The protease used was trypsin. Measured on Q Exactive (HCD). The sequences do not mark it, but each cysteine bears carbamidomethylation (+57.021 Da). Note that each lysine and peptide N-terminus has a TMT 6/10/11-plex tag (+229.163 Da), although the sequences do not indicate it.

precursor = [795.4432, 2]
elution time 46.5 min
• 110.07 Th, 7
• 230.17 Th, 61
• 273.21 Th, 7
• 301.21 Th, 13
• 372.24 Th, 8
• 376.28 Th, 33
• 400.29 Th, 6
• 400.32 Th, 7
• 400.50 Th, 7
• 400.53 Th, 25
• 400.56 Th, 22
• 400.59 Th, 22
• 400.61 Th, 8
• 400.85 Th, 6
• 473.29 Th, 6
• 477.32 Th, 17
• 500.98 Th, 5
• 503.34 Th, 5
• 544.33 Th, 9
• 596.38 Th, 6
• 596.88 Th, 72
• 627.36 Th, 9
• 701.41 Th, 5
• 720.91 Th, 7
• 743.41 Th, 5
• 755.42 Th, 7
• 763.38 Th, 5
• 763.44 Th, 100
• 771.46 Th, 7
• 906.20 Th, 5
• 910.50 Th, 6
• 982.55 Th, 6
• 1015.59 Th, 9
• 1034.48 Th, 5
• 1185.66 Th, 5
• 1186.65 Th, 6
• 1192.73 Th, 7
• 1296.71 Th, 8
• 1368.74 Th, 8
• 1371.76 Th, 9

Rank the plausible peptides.
AATAM(ox)QFFTK
Certainty: secure

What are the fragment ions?
763.44 -> p-64^2, 230.17 -> tag ion, 376.28 -> y1, 477.32 -> y2, 301.21 -> b1, 544.33 -> b4, 627.36 -> b5-64, 372.24 -> b2, 273.21 -> a1, 771.46 -> y4, 755.42 -> b6-64, 473.29 -> b3